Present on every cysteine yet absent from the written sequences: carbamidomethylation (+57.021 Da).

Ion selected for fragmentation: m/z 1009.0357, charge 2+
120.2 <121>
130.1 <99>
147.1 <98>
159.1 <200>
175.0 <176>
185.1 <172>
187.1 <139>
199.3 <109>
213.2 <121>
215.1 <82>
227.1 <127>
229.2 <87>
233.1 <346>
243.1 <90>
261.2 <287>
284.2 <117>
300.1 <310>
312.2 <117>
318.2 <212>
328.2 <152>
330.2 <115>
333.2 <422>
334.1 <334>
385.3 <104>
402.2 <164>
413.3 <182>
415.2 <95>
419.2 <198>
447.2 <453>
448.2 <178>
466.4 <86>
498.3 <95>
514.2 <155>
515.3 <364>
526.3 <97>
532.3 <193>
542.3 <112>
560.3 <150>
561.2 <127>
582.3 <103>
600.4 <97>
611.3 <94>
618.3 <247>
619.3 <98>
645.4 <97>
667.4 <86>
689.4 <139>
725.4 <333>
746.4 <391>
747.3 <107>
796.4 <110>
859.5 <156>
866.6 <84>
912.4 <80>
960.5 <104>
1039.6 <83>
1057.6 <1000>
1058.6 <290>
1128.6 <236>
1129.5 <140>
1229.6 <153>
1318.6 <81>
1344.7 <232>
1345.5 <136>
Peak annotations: y1 +K (147.1), y2 +W (333.2), y3 +D (448.2), y5 +GL (618.3), y6 +A (689.4), y7 +G (746.4), y8 +L (859.5), y10 +PT (1057.6), y11 +A (1128.6), y12 +T (1229.6), y13 +D (1344.7), b2 +LF (261.2), b3 +G (318.2), b4 +E (447.2), b5 +L (560.3), y1-NH3 (130.1), b2-H2O (243.1), b3-H2O (300.1), b5-H2O (542.3), a2 (233.1), a4 (419.2), a5 (532.3), a6 (645.4), y9 or b9 (960.5), y10-H2O or b10-H2O (1039.6), imm W (159.1), y5 iso1 (619.3), y7 iso1 (747.3), y10 iso1 (1058.6), y11 iso1 (1129.5), y13 iso1 (1345.5)
Matches:
1. LFGELLDTAPTLGAGLDWK (prob. 99%)
Modified residues: none; Chemical formula: C94H145N21O28; Intensity explained: 61%; Protein match: Ribonuclease 3 (rnc, A0QV20); Location: 145-163; Protein's organism: Mycolicibacterium smegmatis; Neutral mass: 2016.057 Da; Order not shown by the fragments: L1-F2, P10-T11, G15-L16

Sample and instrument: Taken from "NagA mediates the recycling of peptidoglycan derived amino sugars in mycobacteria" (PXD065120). The sample was obtained from Mycolicibacterium smegmatis. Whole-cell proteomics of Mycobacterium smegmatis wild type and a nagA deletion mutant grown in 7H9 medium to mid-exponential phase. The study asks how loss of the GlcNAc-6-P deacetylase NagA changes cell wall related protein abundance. The sample: material: whole cells; medium: Middlebrook 7H9; time: mid-exponential phase (OD600 0.8); genotype: nagA deletion mutant. Proteins were proteolysed with trypsin. MS used: Orbitrap Fusion. Fragment masses are of low resolution, good to about 0.5 m/z.